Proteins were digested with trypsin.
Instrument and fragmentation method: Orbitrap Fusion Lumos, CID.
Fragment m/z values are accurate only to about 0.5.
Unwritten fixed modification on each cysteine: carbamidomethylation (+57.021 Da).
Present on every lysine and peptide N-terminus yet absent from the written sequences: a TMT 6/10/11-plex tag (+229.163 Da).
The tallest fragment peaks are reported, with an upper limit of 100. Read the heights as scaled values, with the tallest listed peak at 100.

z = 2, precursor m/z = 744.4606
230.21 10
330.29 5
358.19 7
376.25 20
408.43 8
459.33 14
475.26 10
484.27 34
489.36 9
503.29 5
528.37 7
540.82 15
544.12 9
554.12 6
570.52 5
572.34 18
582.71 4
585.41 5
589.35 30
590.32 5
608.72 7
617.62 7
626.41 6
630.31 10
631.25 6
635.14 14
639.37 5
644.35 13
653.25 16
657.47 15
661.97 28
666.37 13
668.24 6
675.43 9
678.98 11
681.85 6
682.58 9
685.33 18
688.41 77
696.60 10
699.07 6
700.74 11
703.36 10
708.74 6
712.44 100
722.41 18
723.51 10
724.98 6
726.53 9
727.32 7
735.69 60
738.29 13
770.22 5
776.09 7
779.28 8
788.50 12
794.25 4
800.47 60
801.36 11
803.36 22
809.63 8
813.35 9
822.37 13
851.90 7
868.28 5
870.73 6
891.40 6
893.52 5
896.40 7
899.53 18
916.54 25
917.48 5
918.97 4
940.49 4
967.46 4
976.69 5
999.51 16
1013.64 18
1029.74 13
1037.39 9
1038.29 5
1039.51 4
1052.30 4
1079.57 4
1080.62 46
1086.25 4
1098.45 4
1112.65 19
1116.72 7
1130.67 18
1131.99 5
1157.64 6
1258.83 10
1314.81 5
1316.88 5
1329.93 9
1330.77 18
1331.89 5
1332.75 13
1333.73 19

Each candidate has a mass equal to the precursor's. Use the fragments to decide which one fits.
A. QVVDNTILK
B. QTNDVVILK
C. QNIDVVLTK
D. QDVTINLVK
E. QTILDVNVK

Option E: QTILDVNVK.

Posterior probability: 99%
Peak identities: y4 at 688.41 | b5 at 800.47 | precursor-H2O++ at 735.69 | y3 at 589.35 | y6 at 916.54 | y5 at 803.36 | y1 at 376.25 | b8 at 1112.65 | b3 at 572.34 | b6 at 899.53 | b7 at 1013.64 | b4 at 685.33 | y8 at 1130.67 | a4 at 657.47 | b2 at 459.33 | y7 at 1029.74 | b5 isotope at 801.36 | y2 at 475.26 | y6 isotope at 917.48 | a1 at 330.29 | y3 isotope at 590.32